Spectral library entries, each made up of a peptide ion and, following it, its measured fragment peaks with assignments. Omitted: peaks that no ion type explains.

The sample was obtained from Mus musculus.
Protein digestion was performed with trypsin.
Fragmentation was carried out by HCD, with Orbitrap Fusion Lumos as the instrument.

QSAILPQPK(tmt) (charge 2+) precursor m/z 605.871
157.133/2 = int. AI-CO
185.129/1 = int. AI
188.103/1 = a2
198.087/5 = b2-H2O
198.124/2 = int. PQ-CO
199.071/2 = b2-NH3
216.098/13 = b2
226.119/7 = int. PQ
230.170/8 = whole tag
269.125/13 = b3-H2O
270.108/2 = b3-NH3
272.161/4 = int. SAI
287.135/19 = b3
349.724/1 = y4++
372.224/3 = a4
376.276/9 = y1
382.209/10 = b4-H2O
383.193/2 = b4-NH3
385.245/1 = int. SAIL
400.219/6 = b4
473.329/100 = y2
495.293/2 = b5-H2O
583.377/3 = y3-H2O
584.361/7 = y3-NH3
601.387/4 = y3
698.440/49 = y4
811.524/9 = y5
924.608/1 = y6
Chance of being right: 99%

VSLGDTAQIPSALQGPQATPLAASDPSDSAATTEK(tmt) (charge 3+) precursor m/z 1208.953
167.082/3 = int. PS-H2O
183.149/8 = int. IP-CO
185.092/2 = int. PS
211.144/10 = int. IP
226.118/9 = int. PQ
230.170/12 = whole tag
238.118/5 = int. PSA-H2O
242.149/4 = int. QI
256.093/3 = int. GDT-H2O
256.129/6 = int. PSA
274.103/2 = int. GDT
282.181/13 = b3-H2O
283.140/8 = int. QGP
286.140/3 = int. LGD
297.156/4 = int. PQA
300.119/7 = int. SDP
301.151/5 = int. TAQ
312.191/2 = int. TPL
313.187/3 = int. AQI
345.141/4 = int. GDTA
353.219/4 = int. PLAA
354.178/4 = int. GPQA
369.214/7 = int. IPSA
376.276/24 = y1
383.230/3 = int. ATPL
387.152/3 = int. SDPS
398.204/3 = int. PQAT
411.200/3 = int. QGPQ
414.235/3 = int. TAQI
497.272/9 = int. PSALQ
505.319/12 = y2
554.293/3 = int. PSALQG
555.278/9 = b6-H2O
606.366/19 = y3
618.319/5 = y10++
626.316/3 = b7-H2O
644.325/4 = b7
707.414/27 = y4
754.372/6 = b8-H2O
772.383/8 = b8
778.451/22 = y5
849.489/9 = y6
867.459/5 = b9-H2O
885.467/11 = b9
918.510/3 = y7-H2O
936.520/27 = y7
1051.547/8 = y8
1138.578/8 = y9
1217.622/10 = y10-H2O
1234.630/5 = y23-NH3++
1235.632/100 = y10
1350.659/11 = y11
1437.693/15 = y12
1490.715/2 = y13-H2O
1508.727/14 = y13
1579.766/8 = y14
1771.883/2 = y16-H2O
1789.901/19 = y16
Chance of being right: 99%